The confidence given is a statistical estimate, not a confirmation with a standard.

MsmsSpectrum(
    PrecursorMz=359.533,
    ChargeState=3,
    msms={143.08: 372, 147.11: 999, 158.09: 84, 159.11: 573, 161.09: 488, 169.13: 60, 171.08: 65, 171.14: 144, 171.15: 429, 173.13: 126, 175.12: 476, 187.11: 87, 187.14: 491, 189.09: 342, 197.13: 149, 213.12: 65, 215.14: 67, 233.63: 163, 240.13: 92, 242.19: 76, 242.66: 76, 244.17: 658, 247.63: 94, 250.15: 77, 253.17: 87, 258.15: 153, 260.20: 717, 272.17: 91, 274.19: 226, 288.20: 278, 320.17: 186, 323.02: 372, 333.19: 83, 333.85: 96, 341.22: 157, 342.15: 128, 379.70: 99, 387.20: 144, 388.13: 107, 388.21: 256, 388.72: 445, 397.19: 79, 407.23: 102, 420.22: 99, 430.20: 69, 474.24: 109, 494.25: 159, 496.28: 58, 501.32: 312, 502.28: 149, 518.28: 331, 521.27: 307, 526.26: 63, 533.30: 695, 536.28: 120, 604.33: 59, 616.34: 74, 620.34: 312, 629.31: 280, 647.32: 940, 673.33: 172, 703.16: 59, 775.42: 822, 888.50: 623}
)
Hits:
1. STLKEEEIK 0.99
Modifications: none
Calculated monoisotopic mass: 1075.5761 Da
Bond coverage: 6 of 8
Protein: Hyaluronan mediated motility receptor (Hmmr, Q00547)
Location: 603-611
Measured neutral mass: 1075.577 Da
Peak identities:
y1 147.11
y2 260.20
y4 518.28
y5 647.32
y6 775.42
y6 2+ 388.21
y7 888.50
b2 189.09
y2-H2O 242.19
y5-H2O 629.31
y6-NH3 2+ 379.70
b2-H2O 171.08
a2 161.09
int EEE 388.13

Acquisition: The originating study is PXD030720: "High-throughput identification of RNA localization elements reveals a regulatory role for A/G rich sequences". Sample source (organism): Mus musculus. Recorded for this sample: material: RNA pull-down eluate from differentiated neuronal cell lysate; extract: desthiobiotinylated RNA affinity purification. Proteolytic enzyme: trypsin. MS used: Q Exactive HF. Charge deconvolution was applied to those fragments whose charge was readable.